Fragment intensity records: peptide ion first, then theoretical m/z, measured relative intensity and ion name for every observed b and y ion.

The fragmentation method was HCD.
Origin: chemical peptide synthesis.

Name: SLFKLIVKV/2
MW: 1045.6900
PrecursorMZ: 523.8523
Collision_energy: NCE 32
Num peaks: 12
118.086 62 y1
201.123 59 b2
246.181 77 y2
345.250 21 y3
348.192 14 b3
423.794 47 y7++
571.418 23 y5
589.371 25 b5
699.513 20 y6
702.455 43 b6
801.523 100 b7
846.581 62 y7

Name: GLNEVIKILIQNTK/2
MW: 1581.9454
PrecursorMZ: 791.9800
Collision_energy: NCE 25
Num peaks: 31
147.113 12 y1
171.113 3 b2
248.160 21 y2
285.156 13 b3
362.203 33 y3
414.198 45 b4
490.262 53 y4
513.267 74 b5
585.384 13 y10++
603.346 67 y5
611.382 4 b11++
626.351 55 b6
649.906 18 y11++
668.403 3 b12++
706.927 62 y12++
716.430 71 y6
718.927 14 b13++
754.446 10 b7
763.469 6 y13++
829.514 85 y7
867.530 64 b8
957.609 91 y8
980.614 52 b9
1070.693 100 y9
1093.698 43 b10
1169.762 28 y10
1221.757 20 b11
1298.804 8 y11
1335.799 12 b12
1412.847 3 y12
1436.847 9 b13

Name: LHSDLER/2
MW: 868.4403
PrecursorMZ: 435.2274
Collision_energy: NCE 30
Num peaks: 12
175.119 15 y1
251.150 43 b2
304.162 1 y2
338.182 2 b3
378.685 83 y6++
417.246 20 y3
453.209 2 b4
532.273 11 y4
566.293 1 b5
619.305 100 y5
695.336 1 b6
756.363 7 y6

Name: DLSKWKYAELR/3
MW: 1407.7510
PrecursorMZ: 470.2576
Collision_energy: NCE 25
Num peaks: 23
175.119 2 y1
229.118 14 b2
244.645 1 y4++
288.203 13 y2
316.150 2 b3
326.177 11 y5++
379.713 1 b6++
390.224 3 y6++
417.246 11 y3
444.245 3 b4
461.245 10 b7++
483.264 9 y7++
488.283 26 y4
496.764 2 b8++
547.311 9 y8++
561.285 2 b9++
590.827 100 y9++
630.325 3 b5
647.369 3 y10++
651.346 20 y5
758.420 4 b6
779.441 3 y6
965.520 3 y7

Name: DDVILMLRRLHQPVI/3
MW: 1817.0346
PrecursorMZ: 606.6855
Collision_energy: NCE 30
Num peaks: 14
132.102 12 y1
231.061 21 b2
231.170 3 y2
328.223 9 y3
330.130 14 b3
443.214 3 b4
631.879 11 y10++
681.887 19 b11++
688.421 35 y11++
744.963 60 y12++
745.917 100 b12++
794.498 25 y13++
843.977 21 b14++
852.011 3 y14++

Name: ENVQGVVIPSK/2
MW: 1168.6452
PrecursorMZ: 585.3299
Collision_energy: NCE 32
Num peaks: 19
147.113 7 y1
234.145 9 y2
244.093 31 b2
331.198 100 y3
343.161 7 b3
414.253 2 y8++
444.282 15 y4
463.787 1 y9++
471.220 1 b4
528.241 1 b5
543.350 9 y5
627.310 2 b6
642.419 4 y6
699.440 31 y7
726.378 1 b7
827.499 13 y8
839.462 1 b8
926.567 5 y9
1040.610 1 y10

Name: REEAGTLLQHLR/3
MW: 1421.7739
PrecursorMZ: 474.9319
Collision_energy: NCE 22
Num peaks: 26
175.119 14 y1
213.135 10 y3++
277.164 13 y4++
288.203 15 y2
322.654 11 b6++
333.706 34 y5++
379.196 17 b7++
390.248 18 y6++
415.194 4 b3
425.262 62 y3
435.738 11 b8++
440.772 7 y7++
486.231 3 b4
499.767 2 b9++
504.801 4 y9++
543.252 11 b5
553.320 100 y4
568.296 19 b10++
624.838 15 b11++
633.844 2 y11++
644.300 64 b6
666.405 49 y5
757.384 89 b7
779.489 9 y6
870.468 18 b8
998.527 7 b9

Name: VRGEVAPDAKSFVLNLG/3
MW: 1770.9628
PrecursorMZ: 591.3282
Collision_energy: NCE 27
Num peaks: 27
189.123 41 y2
256.177 3 b2
271.158 1 b5++
303.166 8 y3
306.677 7 b6++
355.203 1 b7++
412.717 1 b8++
416.250 4 y4
442.241 8 b4
448.235 1 b9++
512.283 2 b10++
541.309 35 b5
555.799 5 b11++
580.819 2 y11++
612.346 100 b6
629.333 11 b12++
665.872 3 y13++
678.867 40 b13++
709.399 2 b7
735.409 42 b14++
792.431 95 b15++
824.426 15 b8
877.514 1 y8
895.463 17 b9
948.551 1 y9
1023.558 5 b10
1160.631 1 y11

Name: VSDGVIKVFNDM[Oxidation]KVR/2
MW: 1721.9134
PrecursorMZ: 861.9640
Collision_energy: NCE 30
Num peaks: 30
175.119 31 y1
187.108 8 b2
274.187 8 y2
302.135 6 b3
359.156 100 b4
402.282 8 y3
458.225 84 b5
463.232 2 y7++
512.766 5 y8++
549.318 34 y4
571.309 31 b6
576.813 32 y9++
633.355 59 y10++
664.345 9 y5
682.890 6 y11++
699.404 18 b7
711.400 81 y12++
725.374 1 b13++
768.914 29 y13++
778.388 22 y6
798.472 55 b8
812.430 35 y14++
925.456 90 y7
945.540 9 b9
1024.524 89 y8
1059.583 2 b10
1152.619 82 y9
1174.610 15 b11
1265.703 42 y10
1548.809 4 b14

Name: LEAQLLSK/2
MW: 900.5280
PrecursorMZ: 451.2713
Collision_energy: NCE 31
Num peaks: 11
147.113 16 y1
234.145 17 y2
243.134 48 b2
314.171 2 b3
347.229 15 y3
442.230 7 b4
460.313 15 y4
555.314 5 b5
588.372 9 y5
659.409 100 y6
788.451 50 y7

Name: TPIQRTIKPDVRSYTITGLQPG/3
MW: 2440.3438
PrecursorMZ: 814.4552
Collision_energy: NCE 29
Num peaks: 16
173.092 100 y2
199.108 1 b2
301.151 2 y3
469.793 2 b8++
625.367 2 b11++
697.399 2 b6
786.436 2 y8
878.989 3 b15++
935.531 9 b16++
938.578 2 b8
986.055 6 b17++
1014.565 41 b18++
1071.108 38 b19++
1122.129 4 y20++
1135.137 86 b20++
1150.658 14 b10

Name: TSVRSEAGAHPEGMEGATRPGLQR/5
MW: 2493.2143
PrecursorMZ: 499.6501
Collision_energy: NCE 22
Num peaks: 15
189.087 4 b2
330.669 1 b6++
478.275 6 y9++
498.746 2 b10++
500.253 100 y14+++
542.797 3 y10++
547.273 2 b11++
588.625 1 y17+++
612.304 3 y18+++
636.828 1 y12++
640.305 3 b13++
684.329 2 y20+++
705.825 3 b14++
749.875 1 y14++
770.346 1 b15++

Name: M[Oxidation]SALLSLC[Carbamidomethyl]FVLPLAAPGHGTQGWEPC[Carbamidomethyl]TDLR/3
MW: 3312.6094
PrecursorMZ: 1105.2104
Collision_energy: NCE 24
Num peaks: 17
175.119 17 y1
235.075 65 b2
288.203 37 y2
306.112 88 b3
419.196 94 b4
504.278 16 y4
532.280 73 b5
619.312 25 b6
761.361 19 y6
855.886 27 y15++
1031.992 100 y19++
1088.534 74 y20++
1138.563 72 b10
1211.602 21 y22++
1212.614 81 b23++
1291.618 60 y23++
1391.676 50 y25++